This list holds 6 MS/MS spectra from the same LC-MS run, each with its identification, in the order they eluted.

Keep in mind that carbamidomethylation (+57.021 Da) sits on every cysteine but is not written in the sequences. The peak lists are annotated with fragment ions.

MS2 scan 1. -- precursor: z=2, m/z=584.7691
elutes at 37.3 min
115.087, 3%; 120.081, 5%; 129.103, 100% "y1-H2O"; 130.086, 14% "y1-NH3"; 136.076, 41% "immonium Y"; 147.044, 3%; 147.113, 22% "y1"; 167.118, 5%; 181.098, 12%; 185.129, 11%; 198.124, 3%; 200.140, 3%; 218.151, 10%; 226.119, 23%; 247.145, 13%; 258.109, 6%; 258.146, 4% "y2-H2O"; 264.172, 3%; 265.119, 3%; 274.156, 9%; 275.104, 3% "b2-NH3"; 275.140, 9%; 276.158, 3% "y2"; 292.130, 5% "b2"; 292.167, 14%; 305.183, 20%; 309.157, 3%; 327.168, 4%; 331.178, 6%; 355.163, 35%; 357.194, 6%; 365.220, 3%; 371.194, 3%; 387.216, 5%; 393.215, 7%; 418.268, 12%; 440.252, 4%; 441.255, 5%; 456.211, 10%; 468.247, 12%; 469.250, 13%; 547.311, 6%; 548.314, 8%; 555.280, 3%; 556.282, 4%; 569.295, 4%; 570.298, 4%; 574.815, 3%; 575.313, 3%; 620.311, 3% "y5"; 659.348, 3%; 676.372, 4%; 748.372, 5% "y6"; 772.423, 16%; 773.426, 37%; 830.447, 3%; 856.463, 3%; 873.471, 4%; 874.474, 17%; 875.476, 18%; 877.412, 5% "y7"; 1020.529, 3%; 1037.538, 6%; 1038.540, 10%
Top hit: YQEQCAIEK
Est. probability: 99%
Chemical formula: C49H77N13O18S | Precursor mass error: +0.5 ppm

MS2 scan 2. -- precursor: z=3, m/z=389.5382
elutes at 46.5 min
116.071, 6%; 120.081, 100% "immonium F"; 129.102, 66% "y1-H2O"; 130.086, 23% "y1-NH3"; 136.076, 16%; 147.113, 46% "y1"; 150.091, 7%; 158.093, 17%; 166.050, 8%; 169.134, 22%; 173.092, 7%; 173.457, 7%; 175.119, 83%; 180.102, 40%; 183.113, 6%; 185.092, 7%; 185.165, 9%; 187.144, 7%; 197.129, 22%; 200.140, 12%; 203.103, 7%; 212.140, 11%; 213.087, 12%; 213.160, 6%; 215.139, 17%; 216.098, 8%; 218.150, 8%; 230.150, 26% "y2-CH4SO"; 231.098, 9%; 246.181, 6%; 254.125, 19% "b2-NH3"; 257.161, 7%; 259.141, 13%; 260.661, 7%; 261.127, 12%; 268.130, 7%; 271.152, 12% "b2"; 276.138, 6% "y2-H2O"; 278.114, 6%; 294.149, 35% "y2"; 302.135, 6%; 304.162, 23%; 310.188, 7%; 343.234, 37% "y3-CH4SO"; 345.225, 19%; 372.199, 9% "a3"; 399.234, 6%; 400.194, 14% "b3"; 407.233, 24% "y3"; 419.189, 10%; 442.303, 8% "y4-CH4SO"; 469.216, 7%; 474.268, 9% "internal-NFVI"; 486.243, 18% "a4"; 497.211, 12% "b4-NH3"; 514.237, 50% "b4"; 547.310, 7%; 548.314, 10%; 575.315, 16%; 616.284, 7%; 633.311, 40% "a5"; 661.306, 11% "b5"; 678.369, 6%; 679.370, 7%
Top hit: NRENFVIM[+15.9949]K
Est. probability: 99%
Chemical formula: C50H83N15O15S | Precursor mass error: +1.2 ppm

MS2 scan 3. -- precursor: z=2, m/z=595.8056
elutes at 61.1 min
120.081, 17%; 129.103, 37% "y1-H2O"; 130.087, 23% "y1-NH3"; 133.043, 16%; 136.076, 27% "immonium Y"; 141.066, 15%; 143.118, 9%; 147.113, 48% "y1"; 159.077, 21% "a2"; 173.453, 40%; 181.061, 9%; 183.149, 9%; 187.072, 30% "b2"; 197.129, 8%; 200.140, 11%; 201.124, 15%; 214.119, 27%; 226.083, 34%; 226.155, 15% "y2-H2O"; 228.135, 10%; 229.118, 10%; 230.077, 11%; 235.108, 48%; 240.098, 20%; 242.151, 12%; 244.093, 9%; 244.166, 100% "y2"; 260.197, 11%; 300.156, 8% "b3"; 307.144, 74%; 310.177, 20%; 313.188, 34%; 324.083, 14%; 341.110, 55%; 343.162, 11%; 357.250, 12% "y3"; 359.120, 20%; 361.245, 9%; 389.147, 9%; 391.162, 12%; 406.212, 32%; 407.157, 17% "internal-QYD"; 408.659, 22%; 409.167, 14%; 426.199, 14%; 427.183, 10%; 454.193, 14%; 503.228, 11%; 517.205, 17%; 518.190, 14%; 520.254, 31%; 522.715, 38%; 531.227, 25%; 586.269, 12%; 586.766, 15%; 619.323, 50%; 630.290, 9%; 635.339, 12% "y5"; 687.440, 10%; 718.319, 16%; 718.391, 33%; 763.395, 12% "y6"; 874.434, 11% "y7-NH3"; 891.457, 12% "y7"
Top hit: GEIQQYDIPK
Est. probability: 98%
Chemical formula: C53H83N13O18 | Precursor mass error: -1.1 ppm
Likely interfering peptide: ENDLVVNVCK/2 at m/z 595.30, with b2 244.093, y2 307.144, b3 359.120, y3 406.212, y4 520.254, y5 619.323, y6 718.391

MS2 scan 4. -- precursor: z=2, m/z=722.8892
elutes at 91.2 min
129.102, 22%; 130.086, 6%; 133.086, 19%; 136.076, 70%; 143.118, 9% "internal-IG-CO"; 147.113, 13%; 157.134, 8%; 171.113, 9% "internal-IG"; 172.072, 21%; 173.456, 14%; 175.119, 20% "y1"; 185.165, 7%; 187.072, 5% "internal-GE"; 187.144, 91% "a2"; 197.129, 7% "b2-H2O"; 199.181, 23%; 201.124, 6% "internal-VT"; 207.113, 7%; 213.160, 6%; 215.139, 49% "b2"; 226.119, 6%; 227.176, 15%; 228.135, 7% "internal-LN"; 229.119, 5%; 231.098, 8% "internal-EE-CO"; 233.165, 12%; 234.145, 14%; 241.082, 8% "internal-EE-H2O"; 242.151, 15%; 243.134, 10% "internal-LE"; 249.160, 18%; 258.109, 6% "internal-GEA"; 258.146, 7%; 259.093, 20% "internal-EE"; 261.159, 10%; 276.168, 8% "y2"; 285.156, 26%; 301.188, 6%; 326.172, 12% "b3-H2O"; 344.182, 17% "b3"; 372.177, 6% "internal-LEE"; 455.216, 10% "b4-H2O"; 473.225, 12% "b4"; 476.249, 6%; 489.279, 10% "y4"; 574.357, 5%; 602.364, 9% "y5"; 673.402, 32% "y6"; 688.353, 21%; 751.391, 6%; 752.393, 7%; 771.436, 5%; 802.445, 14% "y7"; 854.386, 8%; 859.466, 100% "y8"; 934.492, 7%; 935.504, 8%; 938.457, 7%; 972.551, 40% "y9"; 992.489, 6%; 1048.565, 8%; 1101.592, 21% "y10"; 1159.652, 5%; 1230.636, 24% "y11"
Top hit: TLEEIGEALNVTR
Est. probability: 99%
Chemical formula: C61H105N17O23 | Precursor mass error: +4.8 ppm

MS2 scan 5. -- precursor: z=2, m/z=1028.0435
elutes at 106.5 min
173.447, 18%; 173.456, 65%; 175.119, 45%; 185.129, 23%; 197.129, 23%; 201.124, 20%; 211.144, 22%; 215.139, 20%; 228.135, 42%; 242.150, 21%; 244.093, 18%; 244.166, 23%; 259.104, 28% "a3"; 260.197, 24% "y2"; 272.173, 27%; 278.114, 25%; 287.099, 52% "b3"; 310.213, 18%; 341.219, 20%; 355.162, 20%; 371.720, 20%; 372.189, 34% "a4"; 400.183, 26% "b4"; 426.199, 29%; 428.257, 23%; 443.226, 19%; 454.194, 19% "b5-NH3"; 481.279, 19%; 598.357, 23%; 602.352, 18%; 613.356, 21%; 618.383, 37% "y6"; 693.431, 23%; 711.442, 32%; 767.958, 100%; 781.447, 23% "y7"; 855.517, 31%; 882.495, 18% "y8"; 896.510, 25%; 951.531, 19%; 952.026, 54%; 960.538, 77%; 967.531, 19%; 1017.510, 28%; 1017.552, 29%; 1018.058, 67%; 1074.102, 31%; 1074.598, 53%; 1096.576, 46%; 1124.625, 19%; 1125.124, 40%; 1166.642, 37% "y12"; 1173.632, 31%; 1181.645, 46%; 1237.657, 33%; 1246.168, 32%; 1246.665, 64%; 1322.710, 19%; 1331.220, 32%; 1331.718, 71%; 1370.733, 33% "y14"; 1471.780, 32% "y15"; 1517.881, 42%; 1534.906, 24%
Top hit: GDNIALTGFGGGLTYGSTIIK
Est. probability: 90%
Chemical formula: C92H147N23O30 | Precursor mass error: +2.0 ppm

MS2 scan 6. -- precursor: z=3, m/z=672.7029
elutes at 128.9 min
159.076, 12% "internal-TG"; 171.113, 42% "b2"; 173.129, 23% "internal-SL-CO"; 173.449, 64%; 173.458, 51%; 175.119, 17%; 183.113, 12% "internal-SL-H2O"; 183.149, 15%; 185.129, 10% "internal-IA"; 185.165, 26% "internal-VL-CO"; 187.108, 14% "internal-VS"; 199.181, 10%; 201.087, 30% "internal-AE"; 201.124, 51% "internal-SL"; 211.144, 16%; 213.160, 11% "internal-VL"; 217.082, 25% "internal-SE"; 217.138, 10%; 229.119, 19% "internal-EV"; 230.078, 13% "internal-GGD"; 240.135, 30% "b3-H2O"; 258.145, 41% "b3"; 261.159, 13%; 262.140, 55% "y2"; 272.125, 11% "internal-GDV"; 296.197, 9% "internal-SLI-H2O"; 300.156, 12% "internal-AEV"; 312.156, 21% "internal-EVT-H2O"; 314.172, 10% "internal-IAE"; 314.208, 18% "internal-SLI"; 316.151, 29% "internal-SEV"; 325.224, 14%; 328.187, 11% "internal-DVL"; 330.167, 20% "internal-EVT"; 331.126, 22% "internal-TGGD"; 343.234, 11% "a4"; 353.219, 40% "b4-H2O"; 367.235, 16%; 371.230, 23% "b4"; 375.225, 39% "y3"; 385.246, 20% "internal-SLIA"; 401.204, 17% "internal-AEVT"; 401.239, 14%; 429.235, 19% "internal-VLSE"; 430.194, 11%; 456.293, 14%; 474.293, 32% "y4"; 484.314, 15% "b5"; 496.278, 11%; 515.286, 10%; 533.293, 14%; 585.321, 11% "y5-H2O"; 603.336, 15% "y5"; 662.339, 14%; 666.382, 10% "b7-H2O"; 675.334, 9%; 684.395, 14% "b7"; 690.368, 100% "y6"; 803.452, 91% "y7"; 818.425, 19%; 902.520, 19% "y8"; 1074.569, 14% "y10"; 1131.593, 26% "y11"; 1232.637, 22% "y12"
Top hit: AVSLIAEVTGGDVLSEVIDK as its M+1 isotope
Est. probability: 90%
Chemical formula: C88H151N21O32

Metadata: Taxonomy: Fusobacterium nucleatum subsp. nucleatum ATCC 23726. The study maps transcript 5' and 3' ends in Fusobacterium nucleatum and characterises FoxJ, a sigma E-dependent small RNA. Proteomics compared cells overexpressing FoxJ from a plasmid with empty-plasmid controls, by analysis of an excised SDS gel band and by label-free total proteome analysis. Sample details: strain: ATCC 23726; material: cells; genome: NZ_CP028109.1. Protease used: trypsin. Instrument: Orbitrap Fusion, HCD.